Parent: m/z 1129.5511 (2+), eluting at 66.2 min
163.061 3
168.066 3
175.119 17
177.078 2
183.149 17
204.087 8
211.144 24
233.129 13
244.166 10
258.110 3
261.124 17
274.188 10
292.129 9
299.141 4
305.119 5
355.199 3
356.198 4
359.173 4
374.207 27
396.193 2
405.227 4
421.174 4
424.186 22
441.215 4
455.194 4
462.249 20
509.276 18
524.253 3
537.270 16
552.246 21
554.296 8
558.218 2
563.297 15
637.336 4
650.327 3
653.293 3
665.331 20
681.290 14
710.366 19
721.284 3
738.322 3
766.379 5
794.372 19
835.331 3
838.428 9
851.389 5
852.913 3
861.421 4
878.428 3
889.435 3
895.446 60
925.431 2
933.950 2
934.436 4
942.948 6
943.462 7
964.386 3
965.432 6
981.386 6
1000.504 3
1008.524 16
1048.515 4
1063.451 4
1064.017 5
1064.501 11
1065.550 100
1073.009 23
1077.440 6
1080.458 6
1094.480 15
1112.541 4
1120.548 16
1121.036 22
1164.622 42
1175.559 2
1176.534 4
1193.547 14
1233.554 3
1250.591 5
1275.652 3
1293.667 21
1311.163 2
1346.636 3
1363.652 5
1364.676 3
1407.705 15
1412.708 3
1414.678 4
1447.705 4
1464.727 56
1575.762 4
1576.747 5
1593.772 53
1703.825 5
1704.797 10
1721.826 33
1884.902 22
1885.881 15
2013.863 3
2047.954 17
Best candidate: LPYYQEGNEVGLGQFTGMVR (prob. 99%)
PTMs: none; Monoisotopic mass: 2257.0838 Da; Share of listed intensity explained: 84%; Source protein: Glutathione S-transferase (PSYICH_LOCUS7265, A0A9P0CW63); Location: 193-212; Taxon: Psylliodes chrysocephalus; Measured neutral mass: 2257.088 Da; Order not fixed by the main ion series: none
Assigned peaks:
* 175.119 = y1
* 183.149 = a2
* 211.144 = b2
* 233.129 = internal PY-CO
* 258.110 = internal QE
* 261.124 = internal PY
* 274.188 = y2
* 292.129 = internal YQ
* 356.198 = b3-H2O
* 374.207 = b3
* 405.227 = y3
* 421.174 = internal YQE
* 424.186 = internal PYY
* 455.194 = internal YYQ
* 462.249 = y4
* 509.276 = a4
* 537.270 = b4
* 552.246 = internal PYYQ
* 563.297 = y5
* 637.336 = a5
* 665.331 = b5
* 681.290 = internal PYYQE
* 710.366 = y6
* 766.379 = a6
* 794.372 = b6
* 838.428 = y7
* 851.389 = b7
* 861.421 = y16 2+
* 895.446 = y8
* 933.950 = y17-H2O 2+
* 934.436 = y17-NH3 2+
* 942.948 = y17 2+
* 965.432 = b8
* 1008.524 = y9
* 1064.501 = y19-NH3 2+
* 1065.550 = y10
* 1073.009 = y19 2+
* 1094.480 = b9
* 1120.548 = prec-H2O 2+
* 1121.036 = prec-NH3 2+
* 1164.622 = y11
* 1193.547 = b10
* 1233.554 = b11-NH3
* 1275.652 = y12-H2O
* 1293.667 = y12
* 1346.636 = b12-NH3
* 1363.652 = b12
* 1407.705 = y13
* 1447.705 = y14-NH3
* 1464.727 = y14
* 1575.762 = y15-H2O
* 1576.747 = y15-NH3
* 1593.772 = y15
* 1703.825 = y16-H2O
* 1704.797 = y16-NH3
* 1721.826 = y16
* 1884.902 = y17
* 2047.954 = y18

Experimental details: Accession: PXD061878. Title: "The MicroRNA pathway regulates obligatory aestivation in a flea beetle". Species sampled: Psylliodes chrysocephalus. Sample details: material: whole body, adult females (pool of 4). Enzyme used for proteolysis: trypsin. Instrument: Q Exactive (fragmentation by HCD).